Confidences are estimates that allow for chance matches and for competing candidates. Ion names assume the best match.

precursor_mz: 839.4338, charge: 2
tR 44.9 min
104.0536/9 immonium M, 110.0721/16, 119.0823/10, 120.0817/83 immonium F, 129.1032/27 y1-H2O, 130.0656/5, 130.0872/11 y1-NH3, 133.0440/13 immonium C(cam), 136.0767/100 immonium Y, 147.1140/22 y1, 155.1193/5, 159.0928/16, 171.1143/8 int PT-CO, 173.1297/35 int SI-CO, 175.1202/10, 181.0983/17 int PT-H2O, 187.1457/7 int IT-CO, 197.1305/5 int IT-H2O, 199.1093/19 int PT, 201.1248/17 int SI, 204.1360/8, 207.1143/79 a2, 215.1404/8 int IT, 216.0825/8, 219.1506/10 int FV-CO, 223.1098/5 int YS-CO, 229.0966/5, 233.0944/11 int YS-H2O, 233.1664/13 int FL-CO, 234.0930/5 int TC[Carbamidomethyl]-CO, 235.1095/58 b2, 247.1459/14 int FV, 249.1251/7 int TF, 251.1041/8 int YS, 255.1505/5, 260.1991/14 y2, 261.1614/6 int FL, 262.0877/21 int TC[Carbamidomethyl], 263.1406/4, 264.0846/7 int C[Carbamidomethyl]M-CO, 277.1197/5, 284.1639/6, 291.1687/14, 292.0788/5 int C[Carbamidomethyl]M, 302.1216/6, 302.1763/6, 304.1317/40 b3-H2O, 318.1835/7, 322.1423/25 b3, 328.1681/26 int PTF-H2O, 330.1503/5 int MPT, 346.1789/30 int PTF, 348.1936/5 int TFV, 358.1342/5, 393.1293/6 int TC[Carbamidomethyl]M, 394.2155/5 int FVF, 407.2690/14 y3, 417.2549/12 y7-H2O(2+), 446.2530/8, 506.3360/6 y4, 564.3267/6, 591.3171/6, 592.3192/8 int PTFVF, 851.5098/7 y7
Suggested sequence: AYSITC[Carbamidomethyl]MPTFVFLK
Confidence in the match: 0.99
Modified residues: carbamidomethylation on C6; Elemental formula: C79H120N16O20S2; Monoisotopic mass: 1676.8306 Da; Bonds covered: 7 of 13; Protein match: Thioredoxin (CSKR_111176, A0A419QG92); Location: 68-81; Precursor neutral mass: 1676.853 Da

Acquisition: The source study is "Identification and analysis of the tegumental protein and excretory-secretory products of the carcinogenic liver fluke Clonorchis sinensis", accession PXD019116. Species listed for the study: Rattus norvegicus and Clonorchis sinensis. The sample: time: adult stage. Enzymatic digestion was performed using trypsin. The data come from LTQ Orbitrap Elite.